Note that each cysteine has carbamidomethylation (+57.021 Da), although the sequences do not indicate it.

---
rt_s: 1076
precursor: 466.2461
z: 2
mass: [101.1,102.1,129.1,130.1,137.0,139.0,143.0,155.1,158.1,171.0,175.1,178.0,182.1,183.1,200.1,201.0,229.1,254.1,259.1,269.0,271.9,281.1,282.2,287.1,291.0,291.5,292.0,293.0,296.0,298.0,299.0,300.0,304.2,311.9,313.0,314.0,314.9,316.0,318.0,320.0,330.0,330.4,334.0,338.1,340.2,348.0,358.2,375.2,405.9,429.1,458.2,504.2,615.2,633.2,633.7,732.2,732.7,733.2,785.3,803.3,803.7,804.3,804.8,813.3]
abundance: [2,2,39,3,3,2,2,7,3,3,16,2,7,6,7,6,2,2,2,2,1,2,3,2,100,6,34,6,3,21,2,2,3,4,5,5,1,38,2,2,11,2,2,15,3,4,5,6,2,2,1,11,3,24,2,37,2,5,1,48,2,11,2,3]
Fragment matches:
175.1: y1 +R
304.2: y2 +E
375.2: y3 +A
504.2: y4 +E
633.2: y5 +E
732.2: y6 +V
803.3: y7 +A
200.1: b2 +KA
158.1: y1-NH3
615.2: y5-H2O
182.1: b2-H2O
282.2: b3-NH3
Sequences that fit:
#1 KAVEEAER	0.99
Monoisotopic mass: 930.4771 Da | Observed mass: 930.478 Da | Stretches of unproven order: none

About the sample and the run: Protease for the digest: trypsin. Fragmentation: HCD. MS2 resolution: low (0.5 m/z tolerance).